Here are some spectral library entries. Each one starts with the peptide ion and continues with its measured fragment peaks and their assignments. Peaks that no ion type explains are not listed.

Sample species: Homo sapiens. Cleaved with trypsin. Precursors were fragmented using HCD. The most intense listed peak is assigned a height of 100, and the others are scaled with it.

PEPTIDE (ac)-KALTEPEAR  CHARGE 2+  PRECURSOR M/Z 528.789
143.118 Th / 25.1 "a1"
175.119 Th / 9.1 "y1"
214.155 Th / 59.5 "a2"
242.150 Th / 61.1 "b2"
246.157 Th / 21.4 "y2"
355.234 Th / 33.2 "b3"
472.252 Th / 55.9 "y4"
601.293 Th / 20.5 "y5"
702.342 Th / 77.3 "y6"
797.423 Th / 5.9 "y7-H2O"
815.426 Th / 100.0 "y7"
886.462 Th / 42.9 "y8"
How sure: 95%